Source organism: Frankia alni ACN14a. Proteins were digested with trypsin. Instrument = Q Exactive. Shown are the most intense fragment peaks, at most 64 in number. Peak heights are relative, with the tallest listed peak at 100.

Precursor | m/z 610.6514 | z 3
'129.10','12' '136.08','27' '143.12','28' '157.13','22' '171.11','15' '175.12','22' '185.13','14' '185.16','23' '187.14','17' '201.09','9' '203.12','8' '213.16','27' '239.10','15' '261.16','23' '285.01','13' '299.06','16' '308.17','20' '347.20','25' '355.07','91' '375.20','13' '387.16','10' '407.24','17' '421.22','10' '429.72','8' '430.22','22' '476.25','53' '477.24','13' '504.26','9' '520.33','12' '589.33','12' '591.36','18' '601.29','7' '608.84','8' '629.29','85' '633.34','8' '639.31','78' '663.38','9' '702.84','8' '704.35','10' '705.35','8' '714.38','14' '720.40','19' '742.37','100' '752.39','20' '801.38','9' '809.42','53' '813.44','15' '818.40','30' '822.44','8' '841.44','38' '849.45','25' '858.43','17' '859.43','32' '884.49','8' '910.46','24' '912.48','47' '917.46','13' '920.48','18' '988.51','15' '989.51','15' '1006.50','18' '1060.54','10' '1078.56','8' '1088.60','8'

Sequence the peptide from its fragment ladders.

For precursor m/z 610.6514 and charge 3+: neutral mass 1828.932 Da.

Reading the y ions from the C-terminus, with water plus a proton (19.018) as the start:
y1 175.12: +156.10 = R
y3 347.20: +172.08 = a gap (could be A + T, in either order)
y4 476.25: +129.05 = E
y5 639.31: +163.06 = Y
y6 752.39: +113.08 = L/I
y7 809.42: +57.03 = G
y8 910.46: +101.04 = T
Gap between the last y ion and the whole peptide (MH+): 919.48 = an open gap

b ions: N-terminus first, starting mass one proton (1.007):
b2 171.11: +170.10 = a gap (could be A + V, or G + L/I, in either order)
b3 308.17: +137.06 = H
b4 407.24: +99.07 = V
b5 520.33: +113.09 = L/I
b6 591.36: +71.03 = A
b7 720.40: +129.04 = E
b8 849.45: +129.05 = E
b9 920.48: +71.03 = A
b11 1078.56: +158.08 = a gap (could be A + S, or G + T, in either order)

These steps get as far as <170.10>HVLAEEATGLYE<172.08>R, leaving the gaps open. Any L could be I.

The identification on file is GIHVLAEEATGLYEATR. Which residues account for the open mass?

GI weighs 170.106, for the gap of 170.10.
AT weighs 172.085, for the gap of 172.08.
Whole peptide: calculated 1828.932 Da, measured 1828.932.

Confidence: very high, 99%
Matched peaks: 175.12: y1, 347.20: y3, 476.25: y4, 639.31: y5, 752.39: y6, 809.42: y7, 910.46: y8, 171.11: b2, 308.17: b3, 407.24: b4, 520.33: b5, 591.36: b6, 720.40: b7, 849.45: b8, 920.48: b9, 1078.56: b11, 742.37: b14 2+, 1060.54: b11-H2O, 143.12: a2, 157.13: LA-CO internal, 185.13: LA internal, 185.16: VL-CO internal, 201.09: AE internal, 213.16: VL internal, 136.08: imm. Y
Likely co-fragmented peptide: RDDLEIVAVNDLTNNK [z=3] - 261.16: y2, 375.20: y3, 387.16: b3, 589.33: y5, 629.29: b5, 704.35: y6, 818.40: y7, 841.44: b7, 912.48: b8, 917.46: y8